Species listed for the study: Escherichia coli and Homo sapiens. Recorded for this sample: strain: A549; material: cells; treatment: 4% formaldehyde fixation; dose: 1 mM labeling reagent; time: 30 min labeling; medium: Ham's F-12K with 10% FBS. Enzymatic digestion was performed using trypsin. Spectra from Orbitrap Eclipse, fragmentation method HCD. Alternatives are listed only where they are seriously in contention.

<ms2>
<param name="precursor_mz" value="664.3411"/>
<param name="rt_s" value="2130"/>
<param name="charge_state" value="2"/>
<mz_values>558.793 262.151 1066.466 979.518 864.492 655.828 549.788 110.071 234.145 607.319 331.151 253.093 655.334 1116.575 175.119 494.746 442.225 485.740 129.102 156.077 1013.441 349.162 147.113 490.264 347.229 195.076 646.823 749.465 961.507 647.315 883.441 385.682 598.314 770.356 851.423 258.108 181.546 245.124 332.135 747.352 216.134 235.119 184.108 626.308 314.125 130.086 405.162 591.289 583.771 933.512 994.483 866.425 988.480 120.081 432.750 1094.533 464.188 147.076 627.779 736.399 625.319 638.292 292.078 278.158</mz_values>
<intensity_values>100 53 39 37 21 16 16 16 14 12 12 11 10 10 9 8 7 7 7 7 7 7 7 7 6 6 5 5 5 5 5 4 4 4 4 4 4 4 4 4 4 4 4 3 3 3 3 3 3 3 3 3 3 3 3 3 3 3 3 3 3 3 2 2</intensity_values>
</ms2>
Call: NPHN(deam)DRFVLSK [0.99]
Theoretical neutral mass: 1326.6680 Da; Precursor mass error: -0.3 ppm; Matched intensity: 62%; Bond coverage: 8 of 10; Organism: Homo sapiens
What each peak is:
| m/z | ion |
|---|---|
| 110.071 | imm H |
| 120.081 | imm F |
| 129.102 | y1-18 |
| 130.086 | y1-17 |
| 147.113 | y1 |
| 184.108 | a2 |
| 195.076 | b2-17 |
| 216.134 | y2-18 |
| 234.145 | y2 |
| 235.119 | int PH |
| 253.093 | int HN(deam) |
| 331.151 | b3-18 |
| 332.135 | b3-17 |
| 347.229 | y3 |
| 349.162 | b3 |
| 432.750 | y7^2 |
| 464.188 | b4 |
| 490.264 | y8^2 |
| 549.788 | y9-18^2 |
| 558.793 | y9^2 |
| 591.289 | b10^2 |
| 598.314 | y10-18^2 |
| 607.319 | y10^2 |
| 655.334 | precursor-18^2 |
| 655.828 | precursor-17^2 |
| 749.465 | y6 |
| 864.492 | y7 |
| 961.507 | y8-18 |
| 979.518 | y8 |
| 1094.533 | b9 |
| 1116.575 | y9 |